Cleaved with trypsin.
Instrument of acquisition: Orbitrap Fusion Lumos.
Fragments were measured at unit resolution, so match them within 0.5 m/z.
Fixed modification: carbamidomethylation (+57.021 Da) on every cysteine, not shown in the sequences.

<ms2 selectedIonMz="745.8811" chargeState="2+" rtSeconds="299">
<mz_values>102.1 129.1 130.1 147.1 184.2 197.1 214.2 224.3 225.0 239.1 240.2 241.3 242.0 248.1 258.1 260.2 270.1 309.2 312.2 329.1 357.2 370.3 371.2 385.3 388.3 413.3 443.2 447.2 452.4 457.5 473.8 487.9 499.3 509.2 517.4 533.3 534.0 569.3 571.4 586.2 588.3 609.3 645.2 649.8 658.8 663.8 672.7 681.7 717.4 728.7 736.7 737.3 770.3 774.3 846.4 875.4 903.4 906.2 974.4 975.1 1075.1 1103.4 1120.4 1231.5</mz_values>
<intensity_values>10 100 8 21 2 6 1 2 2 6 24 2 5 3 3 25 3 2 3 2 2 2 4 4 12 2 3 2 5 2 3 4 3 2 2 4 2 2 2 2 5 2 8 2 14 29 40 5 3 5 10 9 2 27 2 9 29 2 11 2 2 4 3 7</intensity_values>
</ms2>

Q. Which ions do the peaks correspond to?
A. y1 147.1 | y2 260.2 | y3 388.3 | y4 517.4 | y5 588.3 | y6 717.4 | b5 645.2 | b6 774.3 | b7 903.4 | b8 974.4 | b9 1103.4 | b10 1231.5 | b11++ 672.7 | y1-H2O 129.1 | y3-H2O 370.3 | y3-NH3 371.2 | y5-NH3 571.4 | b2-NH3 239.1 | b11-H2O++ 663.8 | a3 357.2 | a7 875.4 | p-H2O++ 736.7

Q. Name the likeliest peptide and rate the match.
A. VREMEEEAEKLK
Confidence: 99%

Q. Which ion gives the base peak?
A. Identity of m/z 129.1: y1-H2O - the last residue (K), charge 1+ after loss of water.

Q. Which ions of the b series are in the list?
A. b5, b6, b7, b8, b9, b10 and b11.

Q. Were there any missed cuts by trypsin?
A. Missed after R2 and K10; count 2.

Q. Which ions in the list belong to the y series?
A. y1, y2, y3, y4, y5 and y6.